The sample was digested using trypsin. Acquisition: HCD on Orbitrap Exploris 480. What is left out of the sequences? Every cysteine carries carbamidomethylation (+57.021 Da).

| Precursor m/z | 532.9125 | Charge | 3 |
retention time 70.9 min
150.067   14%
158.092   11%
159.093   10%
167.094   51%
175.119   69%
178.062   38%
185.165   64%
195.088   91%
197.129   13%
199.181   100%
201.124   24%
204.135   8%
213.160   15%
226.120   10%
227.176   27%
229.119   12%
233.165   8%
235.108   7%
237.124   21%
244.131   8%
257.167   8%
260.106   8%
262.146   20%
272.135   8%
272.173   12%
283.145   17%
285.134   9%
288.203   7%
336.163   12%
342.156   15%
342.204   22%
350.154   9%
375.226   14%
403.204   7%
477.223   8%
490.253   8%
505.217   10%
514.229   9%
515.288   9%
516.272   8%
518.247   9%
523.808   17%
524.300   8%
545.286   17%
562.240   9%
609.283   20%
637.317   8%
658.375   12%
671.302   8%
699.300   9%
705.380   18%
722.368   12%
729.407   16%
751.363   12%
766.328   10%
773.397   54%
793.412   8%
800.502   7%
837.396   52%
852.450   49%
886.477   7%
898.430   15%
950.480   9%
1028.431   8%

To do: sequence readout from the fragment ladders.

Precursor at m/z 532.9125 and 3+, hence neutral mass 1595.716 Da.

Here is the y series, read from the C-terminus and starting from water plus a proton (19.018):
y? 375.226: +356.208 = an unread stretch
y? 490.253: +115.027 = D
y? 637.317: +147.064 = F
y? 751.363: +114.046 = N
y? 898.430: +147.067 = F
Mass difference, last y ion to MH+: 698.29 = an unread stretch

b-ion ladder, read starting at the N-terminus, from a single proton (1.007):
b2 195.088: +194.081 = possibly G + H
b3 342.156: +147.068 = F
b4 505.217: +163.061 = Y
b5 562.240: +57.023 = G
b6 699.300: +137.060 = H

Partial sequence: <gap 194.081>FYGHFNFD<gap 356.208>.

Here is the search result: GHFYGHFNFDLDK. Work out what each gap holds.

194.081: GH, 194.080 by calculation
356.208: LDK, 356.206 by calculation
Its calculated mass is 1595.716 Da, and the precursor gives 1595.716.

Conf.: 99%
Fragment assignments:
167.09  a2
195.09  b2
244.13  y2-H2O
342.16  b3
350.15  b6²⁺
375.23  y3
477.22  a4
490.25  y4
505.22  b4
518.25  y8²⁺
562.24  b5
637.32  y5
671.30  a6
699.30  b6
751.36  y6
898.43  y7